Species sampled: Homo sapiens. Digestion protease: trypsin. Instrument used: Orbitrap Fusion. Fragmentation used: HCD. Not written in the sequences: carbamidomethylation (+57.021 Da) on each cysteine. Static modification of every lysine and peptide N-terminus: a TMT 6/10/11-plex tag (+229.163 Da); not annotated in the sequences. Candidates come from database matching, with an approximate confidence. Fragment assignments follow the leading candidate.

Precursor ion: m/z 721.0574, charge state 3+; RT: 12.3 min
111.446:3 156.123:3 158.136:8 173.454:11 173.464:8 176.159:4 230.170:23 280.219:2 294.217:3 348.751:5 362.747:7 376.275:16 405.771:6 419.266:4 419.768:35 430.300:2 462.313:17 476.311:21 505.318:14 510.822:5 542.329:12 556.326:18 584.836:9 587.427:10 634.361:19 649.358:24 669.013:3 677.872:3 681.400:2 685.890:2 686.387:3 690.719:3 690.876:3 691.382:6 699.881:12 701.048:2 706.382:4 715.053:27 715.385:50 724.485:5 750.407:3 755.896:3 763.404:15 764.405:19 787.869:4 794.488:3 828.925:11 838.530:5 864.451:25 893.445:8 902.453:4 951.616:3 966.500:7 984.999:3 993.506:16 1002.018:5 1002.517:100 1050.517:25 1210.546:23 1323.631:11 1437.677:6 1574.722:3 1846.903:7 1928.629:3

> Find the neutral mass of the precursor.
The calculation (m/z − 1.00728) × 3 returns 2160.150 Da.

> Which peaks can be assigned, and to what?
230.170  tag ion
294.217  b(1) 2+
362.747  b(2) 2+
376.275  y(1)
419.768  b(3) 2+
476.311  b(4) 2+
505.318  y(2)
556.326  b(5) 2+
584.836  b(6) 2+
587.427  b(1)
634.361  y(3)
649.358  b(7) 2+
690.876  b(8)-H2O 2+
699.881  b(8) 2+
715.053  parent-H2O 3+
715.385  parent-NH3 3+
724.485  b(2)
755.896  b(9)-NH3 2+
763.404  y(4)
764.405  b(9) 2+
787.869  y(11) 2+
828.925  b(10) 2+
838.530  b(3)
864.451  y(5)
893.445  b(11) 2+
951.616  b(4)
1050.517  y(7)
1210.546  y(8)
1323.631  y(9)
1437.677  y(10)
1574.722  y(11)

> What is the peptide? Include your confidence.
KHNLCGETEEEK
Confidence: 0.99

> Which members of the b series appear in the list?
b1, b2, b3, b4, b5, b6, b7, b8, b9, b10 and b11.

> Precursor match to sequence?
Calc. m/z 721.0557, error +2.3 ppm.

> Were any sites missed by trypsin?
Cleavage was missed after K1, for a total of 1.

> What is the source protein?
Glutathione S-transferase Mu 4 (GSTM4, Q03013), residues 83 to 94; it is shared, with other genes numbering 2.